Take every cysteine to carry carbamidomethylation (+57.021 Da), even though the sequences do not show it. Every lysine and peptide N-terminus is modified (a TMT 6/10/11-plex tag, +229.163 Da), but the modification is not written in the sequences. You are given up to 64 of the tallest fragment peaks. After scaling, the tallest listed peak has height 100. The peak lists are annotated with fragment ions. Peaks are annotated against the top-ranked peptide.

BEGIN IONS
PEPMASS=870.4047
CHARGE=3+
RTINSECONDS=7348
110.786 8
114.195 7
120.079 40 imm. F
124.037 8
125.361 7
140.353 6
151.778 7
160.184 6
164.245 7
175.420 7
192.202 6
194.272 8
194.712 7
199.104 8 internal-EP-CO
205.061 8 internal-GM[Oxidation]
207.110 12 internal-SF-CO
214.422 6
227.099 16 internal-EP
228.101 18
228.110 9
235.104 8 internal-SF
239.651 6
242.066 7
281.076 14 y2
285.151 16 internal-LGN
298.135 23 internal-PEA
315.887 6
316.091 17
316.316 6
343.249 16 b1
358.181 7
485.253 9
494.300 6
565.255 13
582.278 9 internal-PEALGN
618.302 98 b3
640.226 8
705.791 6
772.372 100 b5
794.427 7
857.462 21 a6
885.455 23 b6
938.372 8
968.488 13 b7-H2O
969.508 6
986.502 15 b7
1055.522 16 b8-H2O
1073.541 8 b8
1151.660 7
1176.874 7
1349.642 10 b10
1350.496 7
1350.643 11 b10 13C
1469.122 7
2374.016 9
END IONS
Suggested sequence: ICDPGLTSFEPEALGNLVEGM[Oxidation]D
Certainty: 0.90
Other contenders: none
Modifications: oxidation on M21; Molecular formula: C109[13C]4H178N25[15N]O40S2; Precursor error: -12.1 ppm; Explained intensity: 64%; Bond coverage: 8 of 21; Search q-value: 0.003; Cleavage: one end was not made by the enzyme; Residues the ladder does not order: C2-D3, P4-G5, F9-E10, P11-G20, M21-D22

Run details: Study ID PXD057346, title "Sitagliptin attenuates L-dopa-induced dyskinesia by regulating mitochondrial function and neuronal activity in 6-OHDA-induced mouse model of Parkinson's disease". Sample species: Mus musculus. Sample details: run type: fraction series; material: striatum; mixed conditions: vehicle + L-dopa and sitagliptin + L-dopa; fraction: fraction 01. The proteins had been digested by trypsin. Spectra from Orbitrap Exploris 240, fragmentation method HCD.